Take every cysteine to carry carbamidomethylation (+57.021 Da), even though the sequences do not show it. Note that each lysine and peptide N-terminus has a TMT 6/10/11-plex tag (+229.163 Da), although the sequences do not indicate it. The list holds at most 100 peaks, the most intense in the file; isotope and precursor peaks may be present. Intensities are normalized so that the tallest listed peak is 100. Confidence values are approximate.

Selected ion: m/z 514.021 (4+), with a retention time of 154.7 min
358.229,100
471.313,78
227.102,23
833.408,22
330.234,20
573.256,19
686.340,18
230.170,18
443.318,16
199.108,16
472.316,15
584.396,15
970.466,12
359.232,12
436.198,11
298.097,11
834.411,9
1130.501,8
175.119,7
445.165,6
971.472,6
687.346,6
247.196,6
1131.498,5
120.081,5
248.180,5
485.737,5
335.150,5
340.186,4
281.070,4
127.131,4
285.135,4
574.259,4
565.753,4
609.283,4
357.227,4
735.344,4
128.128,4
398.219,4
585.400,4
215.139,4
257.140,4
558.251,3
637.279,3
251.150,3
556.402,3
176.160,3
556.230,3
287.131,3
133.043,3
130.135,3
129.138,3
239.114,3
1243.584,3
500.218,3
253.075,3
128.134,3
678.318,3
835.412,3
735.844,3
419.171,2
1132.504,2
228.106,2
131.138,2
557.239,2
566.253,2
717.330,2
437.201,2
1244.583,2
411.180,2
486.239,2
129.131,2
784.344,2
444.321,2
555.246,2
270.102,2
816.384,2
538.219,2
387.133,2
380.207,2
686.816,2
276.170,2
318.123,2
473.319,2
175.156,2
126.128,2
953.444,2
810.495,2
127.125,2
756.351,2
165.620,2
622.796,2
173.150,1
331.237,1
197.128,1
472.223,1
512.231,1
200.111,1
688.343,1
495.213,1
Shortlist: {"QLLPEICHFLHTCR": "confident"}
PTMs: only the fixed ones
Theoretical neutral mass: 2052.0600 Da
Share of listed intensity explained: 91%
Bond coverage: 13 of 13
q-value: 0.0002
Source protein: Neurofibromin (NF1, P21359)
Protein positions: 112-125
Order not shown by the fragments: none
Peak labels: 120.081 = F immonium, 126.128 = reporter ion, 127.125 = reporter ion, 127.131 = reporter ion, 128.128 = reporter ion, 128.134 = reporter ion, 129.131 = reporter ion, 129.138 = reporter ion, 130.135 = reporter ion, 131.138 = reporter ion, 133.043 = C(cam) immonium, 175.119 = y1+, 199.108 = internal PE-CO, 200.111 = internal PE-CO 13C, 227.102 = internal PE, 228.106 = internal PE 13C, 230.170 = whole tag, 239.114 = internal HT, 251.150 = internal LH, 257.140 = internal HF-CO, 270.102 = internal CH-CO, 285.135 = internal HF, 287.131 = y4++, 298.097 = internal CH, 318.123 = y2-NH3+, 330.234 = a1+, 331.237 = a1+ 13C, 335.150 = y2+, 340.186 = internal LPE, 358.229 = b1+, 359.232 = b1+ 13C, 398.219 = internal HFL, 411.180 = internal ICH, 419.171 = y3-NH3+, 436.198 = y3+, 437.201 = y3+ 13C, 443.318 = a2+, 444.321 = a2+ 13C, 445.165 = internal CHF, 471.313 = b2+, 472.316 = b2+ 13C, 473.319 = b2+ 13C2, 485.737 = y7++, 486.239 = y7++ 13C, 500.218 = internal PEIC, 512.231 = internal LHTC, 555.246 = y4-H2O+, 556.230 = y4-NH3+, 556.402 = a3+, 558.251 = internal ICHF, 565.753 = y8++, 566.253 = y8++ 13C, 573.256 = y4+, 574.259 = y4+ 13C, 584.396 = b3+, 585.400 = b3+ 13C, 637.279 = internal PEICH, 686.340 = y5+, 686.816 = y10++, 687.346 = y5+ 13C, 735.344 = y11++, 735.844 = y11++ 13C, 784.344 = internal PEICHF, 810.495 = b5+, 816.384 = y6-NH3+, 833.408 = y6+, 834.411 = y6+ 13C, 835.412 = y6+ 13C2, 953.444 = y7-NH3+, 970.466 = y7+, 971.472 = y7+ 13C, 1130.501 = y8+, 1131.498 = y8+ 13C, 1132.504 = y8+ 13C2, 1243.584 = y9+, 1244.583 = y9+ 13C

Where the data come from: Sample organism: Homo sapiens. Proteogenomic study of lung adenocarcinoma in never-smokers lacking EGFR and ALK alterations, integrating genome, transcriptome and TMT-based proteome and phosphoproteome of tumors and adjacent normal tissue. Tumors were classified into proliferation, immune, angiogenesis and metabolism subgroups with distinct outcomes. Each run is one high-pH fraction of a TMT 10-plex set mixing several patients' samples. The sample: material: lung tissue; clinical group: never-smoker lung adenocarcinoma without EGFR or ALK alteration; extract: tryptic peptides, high-pH reversed-phase fraction, global proteome; fraction: 19. The digesting enzyme was trypsin. For these measurements the instrument was Q Exactive and fragmentation was done by HCD.